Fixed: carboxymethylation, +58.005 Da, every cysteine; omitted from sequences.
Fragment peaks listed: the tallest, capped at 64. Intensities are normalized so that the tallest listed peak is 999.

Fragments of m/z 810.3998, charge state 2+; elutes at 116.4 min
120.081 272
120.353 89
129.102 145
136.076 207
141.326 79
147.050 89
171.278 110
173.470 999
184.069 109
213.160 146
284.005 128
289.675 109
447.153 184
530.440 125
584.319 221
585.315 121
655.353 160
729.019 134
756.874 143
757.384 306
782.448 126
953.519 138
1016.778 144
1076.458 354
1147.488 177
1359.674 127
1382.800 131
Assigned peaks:
  1076.458 y9
  120.081 F immonium
  584.319 y5
  1147.488 y10
  655.353 y6
  213.160 b2
Shortlist:
1. LVFLACCVAPTNPR - 0.90
Chemical formula: C71H114N18O21S2 | Precursor error: +0.2 ppm | Matched intensity: 26% | Cleavages seen: 5 of 13 | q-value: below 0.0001 | Taxon: Homo sapiens | Observed mass: 1618.785 Da

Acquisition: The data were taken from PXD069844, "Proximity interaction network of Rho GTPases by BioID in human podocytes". Taxon: Homo sapiens. The digest was prepared with trypsin. Spectrometer: Orbitrap Fusion.